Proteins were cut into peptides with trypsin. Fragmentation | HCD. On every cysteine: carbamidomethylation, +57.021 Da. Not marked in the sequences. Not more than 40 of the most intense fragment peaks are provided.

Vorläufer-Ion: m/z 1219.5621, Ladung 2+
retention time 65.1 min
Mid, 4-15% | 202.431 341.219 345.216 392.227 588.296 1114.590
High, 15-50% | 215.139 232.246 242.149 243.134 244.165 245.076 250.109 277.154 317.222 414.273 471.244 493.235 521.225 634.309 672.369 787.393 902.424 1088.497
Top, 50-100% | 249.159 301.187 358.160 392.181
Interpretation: YLDELILNDNM[Oxidation]WDDGNSLGPK, 99%
Mods: oxidation on M11
Calculated mass: 2437.1108 Da
Intensity explained: 79%
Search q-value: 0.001
Measured neutral mass: 2437.110 Da
Residues the ladder does not order: Y1-L2, I6-M11, G15-S17, P20-K21
Peak assignments:
m/z 244.165: y2
m/z 301.187: y3
m/z 414.273: y4
m/z 672.369: y7
m/z 787.393: y8
m/z 902.424: y9
m/z 1088.497: y10
m/z 277.154: b2
m/z 392.181: b3
m/z 521.225: b4
m/z 634.309: b5
m/z 249.159: a2
m/z 215.139: int EL-28
m/z 243.134: int EL
m/z 245.076: int DE
m/z 341.219: int ILN
m/z 358.160: int LDE
m/z 471.244: int LDEL